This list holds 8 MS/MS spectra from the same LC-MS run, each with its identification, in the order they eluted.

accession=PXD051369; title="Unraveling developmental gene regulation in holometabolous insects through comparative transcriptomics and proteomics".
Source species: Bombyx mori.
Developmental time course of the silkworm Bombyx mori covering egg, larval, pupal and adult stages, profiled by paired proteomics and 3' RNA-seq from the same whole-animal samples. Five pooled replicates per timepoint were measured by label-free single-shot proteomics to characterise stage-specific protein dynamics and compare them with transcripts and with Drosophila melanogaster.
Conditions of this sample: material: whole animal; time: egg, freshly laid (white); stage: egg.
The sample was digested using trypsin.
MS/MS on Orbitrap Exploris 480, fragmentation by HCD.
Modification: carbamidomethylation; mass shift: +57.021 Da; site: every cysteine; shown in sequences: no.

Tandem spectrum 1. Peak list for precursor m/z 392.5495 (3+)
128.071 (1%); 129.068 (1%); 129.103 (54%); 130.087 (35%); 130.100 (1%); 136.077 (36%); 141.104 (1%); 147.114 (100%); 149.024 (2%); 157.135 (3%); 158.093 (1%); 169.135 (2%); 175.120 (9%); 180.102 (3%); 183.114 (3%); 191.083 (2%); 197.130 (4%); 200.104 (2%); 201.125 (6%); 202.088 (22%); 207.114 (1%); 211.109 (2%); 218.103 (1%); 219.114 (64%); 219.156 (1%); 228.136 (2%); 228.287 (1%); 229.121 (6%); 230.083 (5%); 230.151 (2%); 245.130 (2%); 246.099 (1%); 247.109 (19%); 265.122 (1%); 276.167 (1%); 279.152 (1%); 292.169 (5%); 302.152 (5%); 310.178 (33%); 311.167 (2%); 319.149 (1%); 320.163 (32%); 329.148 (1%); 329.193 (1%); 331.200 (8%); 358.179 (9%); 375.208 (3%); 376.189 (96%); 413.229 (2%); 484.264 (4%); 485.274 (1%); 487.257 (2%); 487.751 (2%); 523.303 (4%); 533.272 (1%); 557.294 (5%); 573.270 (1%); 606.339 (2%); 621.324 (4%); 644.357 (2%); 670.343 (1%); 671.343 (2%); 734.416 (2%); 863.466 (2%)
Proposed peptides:
#1 LAQEIHAHTR [fairly high]
Chemical formula: C50H82N18O15
Organism: Bombyx mori
Residues the ladder does not order: L1-Q3
Fragment matches: a2 = 157.14; y1-NH3 = 158.09; y1 = 175.12; y3++ = 207.11; y2 = 276.17; y5++ = 311.17; y3 = 413.23; y4 = 484.26; y8-H2O++ = 487.26; y8-NH3++ = 487.75; y5 = 621.32; y6 = 734.42; y7 = 863.47

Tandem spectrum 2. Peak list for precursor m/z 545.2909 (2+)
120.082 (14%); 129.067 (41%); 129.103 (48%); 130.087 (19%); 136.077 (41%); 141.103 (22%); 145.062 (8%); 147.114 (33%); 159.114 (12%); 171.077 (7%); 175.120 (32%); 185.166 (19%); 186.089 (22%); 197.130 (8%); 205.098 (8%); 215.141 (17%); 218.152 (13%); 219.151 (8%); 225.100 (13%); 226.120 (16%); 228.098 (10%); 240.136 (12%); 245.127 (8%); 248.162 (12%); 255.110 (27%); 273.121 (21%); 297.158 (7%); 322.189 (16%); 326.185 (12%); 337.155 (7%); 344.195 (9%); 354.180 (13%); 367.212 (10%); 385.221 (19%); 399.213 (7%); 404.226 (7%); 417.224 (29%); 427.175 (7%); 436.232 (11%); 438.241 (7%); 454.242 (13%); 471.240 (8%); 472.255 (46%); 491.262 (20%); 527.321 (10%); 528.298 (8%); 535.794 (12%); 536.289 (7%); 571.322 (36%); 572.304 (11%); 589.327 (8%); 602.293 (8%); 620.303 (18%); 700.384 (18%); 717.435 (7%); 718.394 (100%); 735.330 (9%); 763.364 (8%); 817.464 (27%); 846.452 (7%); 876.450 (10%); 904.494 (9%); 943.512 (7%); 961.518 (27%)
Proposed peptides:
#1 GAGSVFVSHTK [high]
Chemical formula: C48H76N14O15
Organism: Bombyx mori
Residues the ladder does not order: G1-A2
Fragment matches: immonium F = 120.08; b2 = 129.07; y1-H2O = 129.10; y1-NH3 = 130.09; int GS = 145.06; y1 = 147.11; b3 = 186.09; int SH = 225.10; a4 = 245.13; y2 = 248.16; b4-H2O = 255.11; b4 = 273.12; b5-H2O = 354.18; y3-H2O = 367.21; y3 = 385.22; y4-H2O = 454.24; int FVSH = 471.24; y4 = 472.26; parent-H2O++ = 536.29; y5 = 571.32; y6-H2O = 700.38; y6 = 718.39; y7 = 817.46; y8 = 904.49; y9-H2O = 943.51; y9 = 961.52

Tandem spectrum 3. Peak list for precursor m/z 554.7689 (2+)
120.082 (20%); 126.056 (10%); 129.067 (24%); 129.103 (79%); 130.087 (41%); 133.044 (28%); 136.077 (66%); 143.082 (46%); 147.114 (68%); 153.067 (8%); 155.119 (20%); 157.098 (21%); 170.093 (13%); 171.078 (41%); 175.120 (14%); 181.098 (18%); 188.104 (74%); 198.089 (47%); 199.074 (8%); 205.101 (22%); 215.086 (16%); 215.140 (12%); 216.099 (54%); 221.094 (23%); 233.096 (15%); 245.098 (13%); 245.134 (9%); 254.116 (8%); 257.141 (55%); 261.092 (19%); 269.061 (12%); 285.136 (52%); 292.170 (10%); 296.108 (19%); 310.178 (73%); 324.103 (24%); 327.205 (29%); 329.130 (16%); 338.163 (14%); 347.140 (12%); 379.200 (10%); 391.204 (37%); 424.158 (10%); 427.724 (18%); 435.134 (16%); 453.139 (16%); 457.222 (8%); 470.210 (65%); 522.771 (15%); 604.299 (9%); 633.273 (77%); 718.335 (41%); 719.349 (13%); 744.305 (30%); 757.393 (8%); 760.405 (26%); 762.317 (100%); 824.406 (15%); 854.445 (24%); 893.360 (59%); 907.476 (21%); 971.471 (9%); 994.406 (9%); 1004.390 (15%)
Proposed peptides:
#1 HFATFNPM[Oxidation]K [high]
Chemical formula: C51H73N13O13S
Residues the ladder does not order: A3-T4, F5-N6, P7-M8
Fragment matches: immonium F = 120.08; y1-H2O = 129.10; y1-NH3 = 130.09; y1 = 147.11; a2 = 257.14; b2 = 285.14; y3-CH4SO = 327.21; b3-H2O = 338.16; y3 = 391.20; b4 = 457.22; parent-CH4SO++ = 522.77; b6 = 718.34; y7-CH4SO = 760.41; y7 = 824.41; y8-CH4SO = 907.48; y8 = 971.47
Probably mixed in: NTMEYCYK, charge 2, m/z 554.73; its peaks: b2 = 216.10; y2 = 310.18; b3 = 347.14; y3 = 470.21; y4 = 633.27; y5 = 762.32; y6 = 893.36; y7 = 994.41

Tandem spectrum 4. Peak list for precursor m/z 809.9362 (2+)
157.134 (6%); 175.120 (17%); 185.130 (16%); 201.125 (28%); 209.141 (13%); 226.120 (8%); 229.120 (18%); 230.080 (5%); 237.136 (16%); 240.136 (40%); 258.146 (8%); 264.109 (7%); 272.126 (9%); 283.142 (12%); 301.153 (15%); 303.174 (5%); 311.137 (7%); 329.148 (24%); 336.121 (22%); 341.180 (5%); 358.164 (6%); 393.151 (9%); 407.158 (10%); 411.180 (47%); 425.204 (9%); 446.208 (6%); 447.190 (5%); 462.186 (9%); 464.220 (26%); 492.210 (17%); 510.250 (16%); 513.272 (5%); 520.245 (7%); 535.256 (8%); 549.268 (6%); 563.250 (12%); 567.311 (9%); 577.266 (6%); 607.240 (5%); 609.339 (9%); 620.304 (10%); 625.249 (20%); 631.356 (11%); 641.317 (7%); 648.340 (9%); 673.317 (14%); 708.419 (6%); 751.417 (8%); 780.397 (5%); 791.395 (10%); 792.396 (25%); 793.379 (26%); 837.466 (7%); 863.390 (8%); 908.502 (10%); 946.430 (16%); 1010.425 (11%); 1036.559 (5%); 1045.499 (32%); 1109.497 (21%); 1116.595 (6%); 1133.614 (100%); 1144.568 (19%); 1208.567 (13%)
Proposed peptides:
#1 DIEKPQAEVSPIHR [high]
Chemical formula: C70H115N21O23
Organism: Bombyx mori
Residues the ladder does not order: D1-I2, V9-H13
Fragment matches: y1 = 175.12; a2 = 201.13; b2 = 229.12; int QAE-H2O = 311.14; int QAE = 329.15; b3 = 358.16; y10++ = 567.31; y11++ = 631.36; y6 = 708.42; y7 = 837.47; y8 = 908.50; y9 = 1036.56; y10-NH3 = 1116.60; y10 = 1133.61
Probably mixed in: SWHVVM[Oxidation]QDESTQR, charge 2, m/z 809.87; its peaks: b3 = 411.18; b4 = 510.25; y5 = 620.30; y7 = 863.39; y8 = 1010.43; y9 = 1109.50; y10 = 1208.57

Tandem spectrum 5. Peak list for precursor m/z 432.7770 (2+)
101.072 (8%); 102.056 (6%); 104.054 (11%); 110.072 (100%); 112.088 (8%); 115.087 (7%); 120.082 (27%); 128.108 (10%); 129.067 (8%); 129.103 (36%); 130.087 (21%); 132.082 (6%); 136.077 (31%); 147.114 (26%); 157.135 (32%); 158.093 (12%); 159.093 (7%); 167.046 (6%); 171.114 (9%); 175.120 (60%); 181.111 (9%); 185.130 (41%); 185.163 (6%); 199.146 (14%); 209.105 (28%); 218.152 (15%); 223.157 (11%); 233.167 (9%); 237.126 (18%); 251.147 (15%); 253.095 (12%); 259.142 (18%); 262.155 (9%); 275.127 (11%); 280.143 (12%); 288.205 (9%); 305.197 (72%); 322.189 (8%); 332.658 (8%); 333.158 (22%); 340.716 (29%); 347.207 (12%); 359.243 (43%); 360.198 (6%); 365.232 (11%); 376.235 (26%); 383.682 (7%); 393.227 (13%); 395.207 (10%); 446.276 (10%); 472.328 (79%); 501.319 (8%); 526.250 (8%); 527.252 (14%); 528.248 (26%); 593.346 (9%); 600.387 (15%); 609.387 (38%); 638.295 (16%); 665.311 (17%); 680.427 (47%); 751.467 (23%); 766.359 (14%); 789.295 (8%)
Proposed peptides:
#1 LAAHIALR [high]
Chemical formula: C39H69N13O9
Organism: Bombyx mori
Residues the ladder does not order: none
Fragment matches: immonium H = 110.07; immonium R-NH3 = 112.09; a2 = 157.14; y1-NH3 = 158.09; y1 = 175.12; int AH-CO = 181.11; b2 = 185.13; int AH = 209.11; int AAH = 280.14; y2 = 288.21; y5++ = 305.20; int AHI = 322.19; y6++ = 340.72; y3 = 359.24; a4 = 365.23; y7++ = 376.24; b4 = 393.23; y4 = 472.33; y5 = 609.39; y6 = 680.43; y7 = 751.47

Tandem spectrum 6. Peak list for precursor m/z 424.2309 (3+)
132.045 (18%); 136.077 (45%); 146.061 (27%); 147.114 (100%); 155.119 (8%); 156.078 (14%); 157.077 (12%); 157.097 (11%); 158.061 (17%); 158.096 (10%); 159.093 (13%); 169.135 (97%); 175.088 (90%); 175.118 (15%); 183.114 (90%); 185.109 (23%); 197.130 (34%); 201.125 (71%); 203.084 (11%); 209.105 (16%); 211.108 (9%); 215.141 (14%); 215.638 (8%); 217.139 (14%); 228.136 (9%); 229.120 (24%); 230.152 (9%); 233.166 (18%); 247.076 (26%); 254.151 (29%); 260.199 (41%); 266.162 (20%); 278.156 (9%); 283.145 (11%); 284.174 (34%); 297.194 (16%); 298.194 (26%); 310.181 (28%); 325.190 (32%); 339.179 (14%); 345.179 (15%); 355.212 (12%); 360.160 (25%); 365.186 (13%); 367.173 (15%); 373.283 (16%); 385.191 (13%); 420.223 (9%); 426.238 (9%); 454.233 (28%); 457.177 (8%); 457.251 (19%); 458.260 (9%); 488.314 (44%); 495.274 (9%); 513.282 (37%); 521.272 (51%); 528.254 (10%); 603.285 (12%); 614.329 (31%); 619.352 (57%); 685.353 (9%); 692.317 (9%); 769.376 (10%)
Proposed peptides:
#1 TKDIQDLFYK [high]
Chemical formula: C59H91N13O18
Organism: Bombyx mori
Residues the ladder does not order: T1-K2, D6-L7
Fragment matches: immonium Y = 136.08; y1 = 147.11; b2 = 230.15; y2 = 310.18; b3 = 345.18; y3 = 457.25; b4 = 458.26; y8++ = 521.27; y5 = 685.35

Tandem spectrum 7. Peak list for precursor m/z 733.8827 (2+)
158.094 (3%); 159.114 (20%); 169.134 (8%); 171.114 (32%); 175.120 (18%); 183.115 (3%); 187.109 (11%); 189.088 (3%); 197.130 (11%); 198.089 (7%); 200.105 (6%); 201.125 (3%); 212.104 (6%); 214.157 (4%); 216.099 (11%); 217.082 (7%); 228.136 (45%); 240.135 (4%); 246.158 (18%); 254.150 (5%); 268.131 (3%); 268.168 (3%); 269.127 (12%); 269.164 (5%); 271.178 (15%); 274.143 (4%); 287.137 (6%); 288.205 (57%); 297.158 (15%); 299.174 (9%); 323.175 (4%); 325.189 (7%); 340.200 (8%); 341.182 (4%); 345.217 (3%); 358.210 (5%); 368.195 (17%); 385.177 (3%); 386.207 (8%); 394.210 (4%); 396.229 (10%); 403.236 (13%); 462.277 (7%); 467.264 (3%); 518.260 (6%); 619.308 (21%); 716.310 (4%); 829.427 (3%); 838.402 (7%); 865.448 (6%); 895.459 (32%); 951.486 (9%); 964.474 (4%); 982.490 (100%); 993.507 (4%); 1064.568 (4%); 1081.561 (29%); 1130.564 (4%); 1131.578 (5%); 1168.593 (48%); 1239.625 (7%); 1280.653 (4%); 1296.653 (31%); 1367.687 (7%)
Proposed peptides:
#1 VAGASVSYLTDDLR [high]
Chemical formula: C63H103N17O23
Residues the ladder does not order: Y8-L9
Fragment matches: y1-NH3 = 158.09; b2 = 171.11; y1 = 175.12; int TD-CO = 189.09; int GAS-H2O = 198.09; int AGA = 200.11; int GAS = 216.10; int TD = 217.08; b3 = 228.14; y2-NH3 = 271.18; int AGAS = 287.14; y2 = 288.21; b4 = 299.17; a5 = 358.21; b5-H2O = 368.20; b5 = 386.21; y3 = 403.24; b6-H2O = 467.26; y4 = 518.26; y5 = 619.31; y7 = 895.46; y8-H2O = 964.47; y8 = 982.49; y9 = 1081.56; y10 = 1168.59; y11 = 1239.63; y12 = 1296.65; y13 = 1367.69
Probably mixed in: SVSEIINDDAYLK, charge 2, m/z 733.88; its peaks: b2 = 187.11; b3 = 274.14; y7 = 838.40; y8 = 951.49; y9 = 1064.57; y11 = 1280.65

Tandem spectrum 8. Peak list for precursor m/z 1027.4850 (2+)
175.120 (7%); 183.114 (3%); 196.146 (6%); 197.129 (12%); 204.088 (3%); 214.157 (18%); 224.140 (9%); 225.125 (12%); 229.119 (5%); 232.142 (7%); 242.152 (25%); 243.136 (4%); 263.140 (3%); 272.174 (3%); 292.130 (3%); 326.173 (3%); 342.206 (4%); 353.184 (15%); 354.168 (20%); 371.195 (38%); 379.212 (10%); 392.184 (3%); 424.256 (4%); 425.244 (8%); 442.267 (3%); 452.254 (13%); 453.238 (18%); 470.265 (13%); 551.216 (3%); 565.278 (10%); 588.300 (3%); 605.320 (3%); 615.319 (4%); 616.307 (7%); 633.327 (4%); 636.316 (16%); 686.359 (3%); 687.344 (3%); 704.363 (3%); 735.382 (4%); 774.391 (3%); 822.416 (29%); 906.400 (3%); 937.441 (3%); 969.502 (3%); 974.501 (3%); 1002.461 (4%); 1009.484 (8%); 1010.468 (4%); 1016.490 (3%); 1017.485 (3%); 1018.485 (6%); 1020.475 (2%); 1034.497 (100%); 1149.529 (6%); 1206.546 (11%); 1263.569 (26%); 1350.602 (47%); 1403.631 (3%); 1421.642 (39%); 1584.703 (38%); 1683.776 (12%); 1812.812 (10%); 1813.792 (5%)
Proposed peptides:
#1 QLEVYASGGDPDSVAGEFGR [high]
Chemical formula: C88H132N24O33
Organism: Bombyx mori
Residues the ladder does not order: Q1-L2, G16-E17
Fragment matches: y1 = 175.12; a2 = 214.16; b2-H2O = 224.14; b2-NH3 = 225.13; int EV = 229.12; y2 = 232.14; b2 = 242.15; int LE = 243.14; int VY = 263.14; int LEV = 342.21; b3-H2O = 353.18; b3-NH3 = 354.17; b3 = 371.20; y3 = 379.21; int EVY = 392.18; a4 = 442.27; b4-H2O = 452.25; b4-NH3 = 453.24; b4 = 470.27; y5 = 565.28; b5-H2O = 615.32; b5-NH3 = 616.31; b5 = 633.33; y6 = 636.32; b6-H2O = 686.36; b6-NH3 = 687.34; b6 = 704.36; y7 = 735.38; y8 = 822.42; y9 = 937.44; b10-H2O = 1002.46; y10-H2O = 1016.49; y10-H2O isotope = 1017.49; parent-H2O++ = 1018.49; b10 = 1020.48; y10 = 1034.50; y11 = 1149.53; y12 = 1206.55; y13 = 1263.57; y14 = 1350.60; y15-H2O = 1403.63; y15 = 1421.64; y16 = 1584.70; y17 = 1683.78; y18 = 1812.81